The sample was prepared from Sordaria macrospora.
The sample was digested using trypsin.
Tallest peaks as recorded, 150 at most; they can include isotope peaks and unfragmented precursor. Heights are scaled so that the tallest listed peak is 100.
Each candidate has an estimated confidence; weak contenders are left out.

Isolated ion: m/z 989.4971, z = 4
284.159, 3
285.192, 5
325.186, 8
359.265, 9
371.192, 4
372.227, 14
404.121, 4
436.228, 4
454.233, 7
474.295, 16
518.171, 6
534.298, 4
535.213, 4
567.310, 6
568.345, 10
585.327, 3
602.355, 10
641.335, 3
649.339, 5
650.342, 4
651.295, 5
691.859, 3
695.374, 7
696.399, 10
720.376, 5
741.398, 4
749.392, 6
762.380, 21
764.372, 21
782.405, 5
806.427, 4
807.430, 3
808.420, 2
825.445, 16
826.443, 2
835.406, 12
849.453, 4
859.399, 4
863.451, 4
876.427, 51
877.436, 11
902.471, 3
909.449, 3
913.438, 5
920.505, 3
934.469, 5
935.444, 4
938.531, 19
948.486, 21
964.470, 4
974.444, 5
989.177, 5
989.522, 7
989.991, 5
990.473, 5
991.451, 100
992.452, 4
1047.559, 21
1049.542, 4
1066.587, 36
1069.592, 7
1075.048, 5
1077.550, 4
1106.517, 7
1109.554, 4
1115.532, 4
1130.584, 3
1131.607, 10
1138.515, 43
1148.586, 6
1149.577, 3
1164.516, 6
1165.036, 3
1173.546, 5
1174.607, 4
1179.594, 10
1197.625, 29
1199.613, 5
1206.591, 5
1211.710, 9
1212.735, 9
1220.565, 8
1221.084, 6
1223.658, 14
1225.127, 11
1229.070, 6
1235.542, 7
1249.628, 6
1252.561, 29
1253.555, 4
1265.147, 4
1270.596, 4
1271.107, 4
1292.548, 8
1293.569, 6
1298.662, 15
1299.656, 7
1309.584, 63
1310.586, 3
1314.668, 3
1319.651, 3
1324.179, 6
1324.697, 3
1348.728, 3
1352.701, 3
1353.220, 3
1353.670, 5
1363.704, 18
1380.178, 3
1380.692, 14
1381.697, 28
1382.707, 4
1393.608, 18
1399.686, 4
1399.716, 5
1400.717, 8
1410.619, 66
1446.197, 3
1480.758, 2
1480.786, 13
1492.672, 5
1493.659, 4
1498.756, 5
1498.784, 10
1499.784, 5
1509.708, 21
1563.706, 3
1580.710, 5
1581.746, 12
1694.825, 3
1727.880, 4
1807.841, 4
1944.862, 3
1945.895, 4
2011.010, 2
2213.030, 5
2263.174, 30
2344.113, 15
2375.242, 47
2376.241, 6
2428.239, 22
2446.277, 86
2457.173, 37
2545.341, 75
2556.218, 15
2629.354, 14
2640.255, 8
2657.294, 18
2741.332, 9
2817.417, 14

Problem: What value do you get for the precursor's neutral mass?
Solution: The m/z less the proton mass (1.00728), all multiplied by 4, is 3953.959 Da.

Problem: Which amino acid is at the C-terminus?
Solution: Lysine, i.e. K.

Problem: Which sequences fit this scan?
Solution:
1) GKVSPVQELQMTTVLDANVHNLAVTGNFDNC(cam)QDIVK 99%

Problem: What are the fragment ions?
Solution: 284.159: int. VSP; 285.192: b3; 325.186: int. PVQ; 359.265: y3; 371.192: int. QEL; 372.227: b4; 404.121: int. C(cam)QD; 436.228: int. HNLA; 474.295: y4; 567.310: int. PVQEL; 568.345: b6; 585.327: y5-NH3; 602.355: y5; 641.335: b12-NH3^2; 691.859: b13-NH3^2; 695.374: int. PVQELQ; 696.399: b7; 741.398: b14-NH3^2; 762.380: y6; 806.427: b15^2; 808.420: b8-NH3; 825.445: b8; 826.443: b8 13C; 859.399: y7-NH3; 876.427: y7; 877.436: y7 13C; 920.505: b9-H2O; 938.531: b9; 991.451: y8; 992.452: y8 13C; 1049.542: b10-NH3; 1066.587: b10; 1106.517: y20-NH3^2; 1138.515: y9; 1179.594: b22-NH3^2; 1197.625: b11; 1220.565: y22-NH3^2; 1223.658: b23^2; 1235.542: y10-NH3; 1252.561: y10; 1253.555: y10 13C; 1292.548: y11-NH3; 1298.662: b12; 1299.656: b12 13C; 1309.584: y11; 1310.586: y11 13C; 1381.697: b13-H2O; 1382.707: b13-H2O 13C; 1393.608: y12-NH3; 1399.716: b13; 1400.717: b27-NH3^2; 1410.619: y12; 1480.786: b14-H2O; 1492.672: y13-NH3; 1498.784: b14; 1499.784: b14 13C; 1509.708: y13; 1563.706: y14-NH3; 1580.710: y14; 1807.841: y16; 2344.113: y21; 2375.242: b22; 2376.241: b22 13C; 2428.239: b23-H2O; 2446.277: b23; 2457.173: y22; 2545.341: b24; 2556.218: y23; 2629.354: b25-NH3; 2640.255: y24-NH3; 2657.294: y24; 2741.332: y25-NH3; 2817.417: b27

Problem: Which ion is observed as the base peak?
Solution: Peak at m/z 991.451, assigned y8: the last 8 residues (DNCQDIVK), charge 1+.

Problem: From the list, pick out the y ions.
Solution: y3, y4, y5, y6, y7, y8, y9, y10, y11, y12, y13, y14, y16, y21, y22, y23 and y24.